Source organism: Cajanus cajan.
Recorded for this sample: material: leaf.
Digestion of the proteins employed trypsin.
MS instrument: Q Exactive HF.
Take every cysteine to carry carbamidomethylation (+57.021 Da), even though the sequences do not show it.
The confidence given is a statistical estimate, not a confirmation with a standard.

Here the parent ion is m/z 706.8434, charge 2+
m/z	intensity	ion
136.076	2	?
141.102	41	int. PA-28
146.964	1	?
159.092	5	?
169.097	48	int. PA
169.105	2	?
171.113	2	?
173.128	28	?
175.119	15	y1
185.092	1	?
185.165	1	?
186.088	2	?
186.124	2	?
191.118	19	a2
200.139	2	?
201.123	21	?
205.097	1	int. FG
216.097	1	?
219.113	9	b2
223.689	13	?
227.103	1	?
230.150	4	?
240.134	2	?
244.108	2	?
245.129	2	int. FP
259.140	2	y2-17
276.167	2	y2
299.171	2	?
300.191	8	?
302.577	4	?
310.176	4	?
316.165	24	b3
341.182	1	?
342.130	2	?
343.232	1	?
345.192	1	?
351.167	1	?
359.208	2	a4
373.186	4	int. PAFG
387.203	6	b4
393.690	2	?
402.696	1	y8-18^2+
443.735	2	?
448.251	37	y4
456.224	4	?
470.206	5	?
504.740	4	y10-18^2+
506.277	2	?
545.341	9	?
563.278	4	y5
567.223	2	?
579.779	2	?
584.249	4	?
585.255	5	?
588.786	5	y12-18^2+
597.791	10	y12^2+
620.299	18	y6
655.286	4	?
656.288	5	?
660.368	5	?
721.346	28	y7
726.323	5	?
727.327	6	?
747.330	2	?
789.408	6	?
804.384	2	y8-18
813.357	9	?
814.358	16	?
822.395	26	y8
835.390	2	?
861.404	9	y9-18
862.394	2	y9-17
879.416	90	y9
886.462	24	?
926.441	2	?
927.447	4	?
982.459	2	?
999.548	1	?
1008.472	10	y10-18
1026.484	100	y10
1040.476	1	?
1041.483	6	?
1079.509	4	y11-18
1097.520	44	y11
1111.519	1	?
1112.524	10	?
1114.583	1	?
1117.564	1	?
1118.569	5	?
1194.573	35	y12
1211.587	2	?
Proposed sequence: AFPAFGTTGDTATR (very high, 99%)
Elemental formula: C62H93N17O21
Precursor mass error: -0.7 ppm
Matched intensity: 69%
Bond coverage: 11 of 13
Source protein: chitinase (KK1_034048, A0A151RPK6)
Location: 105-118
Taxon: Cajanus cajan